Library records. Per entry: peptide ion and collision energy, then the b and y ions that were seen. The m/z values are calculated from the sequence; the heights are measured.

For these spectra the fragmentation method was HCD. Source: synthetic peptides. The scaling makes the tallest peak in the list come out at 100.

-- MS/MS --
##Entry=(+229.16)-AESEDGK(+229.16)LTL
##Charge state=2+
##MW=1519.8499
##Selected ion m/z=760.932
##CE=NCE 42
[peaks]
132.102  1 <y1>;
233.150  6 <y2>;
301.207  100 <b1>;
430.250  81 <b2>;
517.282  25 <b3>;
588.319  36 <b7++>;
644.861  11 <b8++>;
646.325  22 <b4>;
695.385  6 <b9++>;
703.492  7 <y4>;
760.513  45 <y5>;
818.373  17 <b6>;
1004.583  3 <y7>;
1091.615  8 <y8>;
1220.657  4 <y9>

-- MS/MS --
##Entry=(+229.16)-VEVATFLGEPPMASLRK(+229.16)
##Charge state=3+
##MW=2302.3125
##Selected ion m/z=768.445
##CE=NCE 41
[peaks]
266.692  1 <y2++>;
329.239  21 <b1>;
376.276  17 <y1>;
458.281  51 <b2>;
516.315  19 <y7++>;
532.377  2 <y2>;
557.350  33 <b3>;
564.842  100 <y8++>;
628.387  44 <b4>;
657.874  6 <y10++>;
714.416  3 <y11++>;
729.434  56 <b5>;
732.493  5 <y4>;
787.950  5 <y12++>;
803.530  6 <y5>;
838.474  4 <y13++>;
873.992  6 <y14++>;
876.503  37 <b6>;
934.571  6 <y6>;
988.048  3 <y16++>;
989.587  17 <b7>;
1031.623  36 <y7>;
1046.608  18 <b8>;
1128.676  78 <y8>;
1175.651  20 <b9>;
1257.719  6 <y9>;
1272.704  3 <b10>;
1314.740  26 <y10>;
1427.824  11 <y11>;
1574.893  6 <y12>;
1675.940  4 <y13>;
1746.977  2 <y14>

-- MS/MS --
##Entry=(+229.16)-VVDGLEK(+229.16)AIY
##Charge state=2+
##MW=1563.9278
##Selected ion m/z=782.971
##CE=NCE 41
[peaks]
182.081  1 <y1>;
329.239  77 <b1>;
428.307  28 <b2>;
543.334  100 <b3>;
600.374  80 <b7++>;
635.892  36 <b8++>;
692.434  8 <b9++>;
713.440  29 <b5>;
723.460  29 <y4>;
842.482  41 <b6>;
852.503  14 <y5>;
965.587  5 <y6>;
1022.608  30 <y7>;
1137.635  13 <y8>;
1199.740  4 <b7>;
1236.704  13 <y9>

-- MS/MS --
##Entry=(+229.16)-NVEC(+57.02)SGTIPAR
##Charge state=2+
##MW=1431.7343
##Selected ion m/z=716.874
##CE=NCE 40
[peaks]
175.119  100 <y1>;
246.156  6 <y2>;
343.209  47 <y3>;
344.213  99 <b1>;
443.282  32 <b2>;
456.293  12 <y4>;
557.341  5 <y5>;
572.324  44 <b3>;
614.362  10 <y6>;
701.394  9 <y7>;
732.355  17 <b4>;
819.387  10 <b5>;
861.425  26 <y8>;
876.408  26 <b6>;
977.456  30 <b7>;
990.467  14 <y9>;
1089.536  11 <y10>;
1090.540  11 <b8>;
1187.593  3 <b9>

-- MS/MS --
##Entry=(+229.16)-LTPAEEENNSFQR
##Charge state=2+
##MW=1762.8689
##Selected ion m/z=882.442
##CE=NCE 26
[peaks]
175.119  18 <y1>;
303.178  3 <y2>;
343.254  69 <b1>;
444.302  100 <b2>;
450.246  3 <y3>;
537.278  4 <y4>;
612.392  7 <b4>;
651.321  3 <y5>;
660.794  5 <y11++>;
711.318  7 <y12++>;
741.434  14 <b5>;
765.364  13 <y6>;
870.477  9 <b6>;
894.406  9 <y7>;
999.520  8 <b7>;
1023.449  8 <y8>;
1113.562  3 <b8>;
1152.492  3 <y9>;
1223.529  2 <y10>;
1227.605  3 <b9>;
1314.637  2 <b10>;
1320.582  41 <y11>;
1421.629  19 <y12>;
1461.706  2 <b11>;
1589.765  4 <b12>

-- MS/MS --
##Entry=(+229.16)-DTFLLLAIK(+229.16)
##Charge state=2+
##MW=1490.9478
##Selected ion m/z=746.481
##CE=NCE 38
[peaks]
345.197  50 <b1>;
376.276  100 <y1>;
446.245  40 <b2>;
489.360  56 <y2>;
560.397  71 <y3>;
593.313  65 <b3>;
673.481  59 <y4>;
706.397  98 <b4>;
786.565  44 <y5>;
819.481  89 <b5>;
899.649  23 <y6>;
932.565  54 <b6>;
1003.603  48 <b7>;
1046.718  11 <y7>;
1116.687  13 <b8>;
1147.765  10 <y8>

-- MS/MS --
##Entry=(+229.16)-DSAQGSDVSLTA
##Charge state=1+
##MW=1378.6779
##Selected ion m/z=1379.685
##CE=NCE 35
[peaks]
345.197  28 <b1>;
432.229  24 <b2>;
503.266  31 <b3>;
631.325  30 <b4>;
688.346  14 <b5>;
775.378  10 <b6>;
890.405  100 <b7>;
989.474  16 <b8>;
1076.506  16 <b9>;
1189.590  4 <b10>

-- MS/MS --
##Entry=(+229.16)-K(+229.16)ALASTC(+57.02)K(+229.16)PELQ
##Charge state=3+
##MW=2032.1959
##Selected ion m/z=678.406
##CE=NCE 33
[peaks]
147.076  69 <y1>;
260.160  39 <y2>;
294.218  14 <b1++>;
329.736  27 <b2++>;
386.278  65 <b3++>;
421.797  80 <b4++>;
465.313  47 <b5++>;
486.256  61 <y4>;
515.837  37 <b6++>;
587.428  10 <b1>;
595.852  24 <b7++>;
774.481  100 <b8++>;
843.514  18 <y5>;
887.529  41 <b10++>;
944.071  18 <b11++>;
1003.544  20 <y6>;
1104.592  12 <y7>;
1191.624  22 <y8>;
1262.661  14 <y9>

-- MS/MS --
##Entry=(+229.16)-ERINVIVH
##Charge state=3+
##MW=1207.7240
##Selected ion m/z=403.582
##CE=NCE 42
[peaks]
156.077  100 <y1>;
255.145  8 <y2>;
258.161  12 <b2++>;
314.703  3 <b3++>;
359.213  8 <b1>;
371.724  61 <b4++>;
421.258  13 <b5++>;
477.800  5 <b6++>;
515.314  3 <b2>;
628.398  2 <b3>;
742.441  13 <b4>;
841.509  7 <b5>

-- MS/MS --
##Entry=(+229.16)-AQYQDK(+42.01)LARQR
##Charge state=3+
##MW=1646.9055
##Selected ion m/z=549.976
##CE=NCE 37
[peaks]
175.119  55 <y1>;
230.143  2 <y3++>;
265.662  4 <y4++>;
301.207  28 <b1>;
303.178  20 <y2>;
407.256  100 <y6++>;
429.266  74 <b2>;
459.279  2 <y3>;
464.770  3 <y7++>;
503.264  2 <b6++>;
528.799  2 <y8++>;
530.316  6 <y4>;
592.329  25 <b3>;
643.400  4 <y5>;
673.375  2 <b9++>;
720.388  7 <b4>;
737.404  8 <b10++>;
813.505  4 <y6>;
835.415  32 <b5>;
1005.520  4 <b6>

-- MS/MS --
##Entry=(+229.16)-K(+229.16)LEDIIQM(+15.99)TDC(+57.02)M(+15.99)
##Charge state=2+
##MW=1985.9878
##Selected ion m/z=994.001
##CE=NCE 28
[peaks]
166.053  15 <y1>;
326.084  81 <y2>;
441.111  25 <y3>;
542.159  28 <y4>;
585.879  22 <b6++>;
587.428  21 <b1>;
649.908  50 <b7++>;
689.194  23 <y5>;
700.512  7 <b2>;
723.426  41 <b8++>;
773.949  30 <b9++>;
817.253  24 <y6>;
829.555  16 <b3>;
831.463  100 <b10++>;
911.478  50 <b11++>;
944.582  55 <b4>;
1043.421  5 <y8>;
1057.666  42 <b5>;
1158.448  2 <y9>;
1170.750  68 <b6>;
1298.808  37 <b7>;
1445.844  10 <b8>;
1546.891  4 <b9>;
1661.918  5 <b10>

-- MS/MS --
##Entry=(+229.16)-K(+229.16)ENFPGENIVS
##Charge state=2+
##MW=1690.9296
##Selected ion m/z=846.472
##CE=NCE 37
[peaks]
205.118  3 <y2>;
537.821  6 <b5++>;
566.332  17 <b6++>;
587.428  7 <b1>;
630.853  49 <b7++>;
687.875  100 <b8++>;
716.471  4 <b2>;
744.417  9 <b9++>;
793.951  1 <b10++>;
830.514  11 <b3>;
977.582  11 <b4>;
1131.656  1 <b6>;
1260.699  2 <b7>;
1374.742  4 <b8>

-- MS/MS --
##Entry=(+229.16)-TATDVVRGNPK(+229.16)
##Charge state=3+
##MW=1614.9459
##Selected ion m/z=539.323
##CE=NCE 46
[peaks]
237.168  7 <y2++>;
331.218  14 <b1>;
376.276  32 <y1>;
400.751  5 <y5++>;
402.255  12 <b2>;
450.285  3 <y6++>;
473.328  65 <y2>;
486.787  4 <b7++>;
499.819  30 <y7++>;
503.303  9 <b3>;
557.333  3 <y8++>;
572.320  5 <b9++>;
587.371  6 <y3>;
607.856  2 <y9++>;
618.330  100 <b4>;
620.846  2 <b10++>;
643.375  6 <y10++>;
644.393  24 <y4>;
717.398  31 <b5>;
816.466  6 <b6>